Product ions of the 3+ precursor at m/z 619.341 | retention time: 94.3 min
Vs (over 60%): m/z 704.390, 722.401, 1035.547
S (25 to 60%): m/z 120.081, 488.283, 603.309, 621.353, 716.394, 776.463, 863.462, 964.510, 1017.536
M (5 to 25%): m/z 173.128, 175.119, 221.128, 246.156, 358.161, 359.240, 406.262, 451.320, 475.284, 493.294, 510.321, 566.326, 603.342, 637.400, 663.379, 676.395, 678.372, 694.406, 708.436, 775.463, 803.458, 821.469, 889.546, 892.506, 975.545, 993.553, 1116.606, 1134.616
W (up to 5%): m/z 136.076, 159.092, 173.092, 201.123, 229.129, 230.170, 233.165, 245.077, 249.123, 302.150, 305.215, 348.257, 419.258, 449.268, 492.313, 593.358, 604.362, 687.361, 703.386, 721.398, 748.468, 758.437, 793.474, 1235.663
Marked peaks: b4-H2O at 704.390 | b4 at 722.401 | y9 at 1035.547 | y6 at 716.394 | y8 at 964.510 | b3 at 621.353 | y7 at 863.462 | y5 at 603.309 | y4 at 488.283 | F immonium at 120.081 | y9-H2O at 1017.536 | b2 at 493.294 | b1 at 406.262 | b5 at 821.469 | b5-H2O at 803.458 | y1 at 175.119 | b6 at 892.506 | b7-H2O at 975.545 | y3 at 359.240 | int(TF-CO) at 221.128 | b3-H2O at 603.342 | a4 at 694.406 | b2-H2O at 475.284 | y10 at 1134.616 | int(LDE) at 358.161 | y2 at 246.156 | b7 at 993.553 | y10-H2O at 1116.606 | int(TV-CO) at 173.128 | a3 at 593.358 | y2-NH3 at 229.129 | cleaved tag at 305.215 | int(DE) at 245.077 | a5 at 793.474 | int(TF) at 249.123 | y11 at 1235.663 | int(AT) at 173.092 | int(TV) at 201.123
Peptide call: [TMTpro]-TSQTVATFLDELAR (confidence 0.99)
Modifications: a TMTpro tag on the N-terminus | Monoisotopic mass: 1855.0012 Da | Intensity explained: 81% | Cleavages seen: 13 of 13 | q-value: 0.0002 | Organism: Rattus norvegicus | Order not shown by the fragments: none

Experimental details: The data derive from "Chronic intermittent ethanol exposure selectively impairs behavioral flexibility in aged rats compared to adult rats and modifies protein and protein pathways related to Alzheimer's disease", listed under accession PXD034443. The sample under study is from Rattus norvegicus. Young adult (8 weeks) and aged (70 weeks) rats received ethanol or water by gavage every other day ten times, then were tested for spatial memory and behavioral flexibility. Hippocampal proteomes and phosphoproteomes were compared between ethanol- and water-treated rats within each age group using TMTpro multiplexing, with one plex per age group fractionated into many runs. Hippocampus homogenized in 8 M urea/HEPES by sonication, reduced with TCEP, alkylated with iodoacetamide, trypsin digested; TMTpro labelled, fractionated, phosphopeptides enriched for phospho runs; analysed on Q Exactive HF. Sample details: material: hippocampus; time: aged (70 weeks old at start); tmt mix: ethanol gavage and water gavage rats; fraction: 4. For digestion, trypsin was used. Spectra were acquired on Q Exactive HF.